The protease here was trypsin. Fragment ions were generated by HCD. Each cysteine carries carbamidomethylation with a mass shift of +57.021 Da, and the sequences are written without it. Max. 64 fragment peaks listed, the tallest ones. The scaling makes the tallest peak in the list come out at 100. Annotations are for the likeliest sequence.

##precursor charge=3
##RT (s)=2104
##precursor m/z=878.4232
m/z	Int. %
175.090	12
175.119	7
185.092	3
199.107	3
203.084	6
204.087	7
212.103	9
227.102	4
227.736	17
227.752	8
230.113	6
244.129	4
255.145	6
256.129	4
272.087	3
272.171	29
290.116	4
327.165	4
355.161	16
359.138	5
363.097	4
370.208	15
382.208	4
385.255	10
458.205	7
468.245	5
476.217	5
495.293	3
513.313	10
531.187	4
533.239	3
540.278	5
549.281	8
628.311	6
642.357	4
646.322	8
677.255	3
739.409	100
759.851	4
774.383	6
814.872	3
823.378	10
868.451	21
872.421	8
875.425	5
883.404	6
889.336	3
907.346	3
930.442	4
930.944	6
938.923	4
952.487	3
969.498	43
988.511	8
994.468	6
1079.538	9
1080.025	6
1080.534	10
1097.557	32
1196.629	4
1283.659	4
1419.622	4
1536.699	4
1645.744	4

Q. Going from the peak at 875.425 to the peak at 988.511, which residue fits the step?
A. Gap 113.086: leucine or isoleucine (L/I), residue mass 113.084.

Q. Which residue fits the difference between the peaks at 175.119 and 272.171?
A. Here the gap is 97.052, a match for proline (P) with its residue mass of 97.053.

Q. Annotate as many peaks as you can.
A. 175.090 is a2; 175.119 is y1; 199.107 is internal EP-CO; 203.084 is b2; 212.103 is internal QT-H2O; 227.102 is internal EP; 230.113 is internal QT; 244.129 is internal SVG; 255.145 is y2-NH3; 272.171 is y2; 290.116 is b3; 355.161 is internal PEQ; 359.138 is b4-H2O; 363.097 is internal SDC; 370.208 is y6^2; 385.255 is y3; 458.205 is b5-H2O; 468.245 is internal PEQL; 476.217 is b5; 513.313 is y4; 533.239 is b6; 540.278 is y9-H2O^2; 549.281 is y9^2; 628.311 is b7-H2O; 642.357 is y5; 646.322 is b7; 739.409 is y6; 774.383 is b8; 823.378 is y14^2; 868.451 is y7; 872.421 is p-H2O^3; 875.425 is b9; 930.442 is y16^2; 930.944 is y16^2+i; 969.498 is y8; 988.511 is b10; 994.468 is y17^2; 1080.534 is y9-NH3; 1097.557 is y9; 1196.629 is y10; 1283.659 is y11; 1419.622 is b14-H2O; 1536.699 is b15; 1645.744 is y14

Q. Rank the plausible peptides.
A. AMSSVGIQTISDCSVQTEPEQLPR
Match confidence: high, 99%

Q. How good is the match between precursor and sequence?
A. That is an error of +0.2 ppm, since the calculated m/z is 878.4230.

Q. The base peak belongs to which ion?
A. For m/z 739.409, the assignment is y6: the last 6 residues (PEQLPR), charge 1+.

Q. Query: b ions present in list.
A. b2, b3, b5, b6, b7, b8, b9, b10 and b15.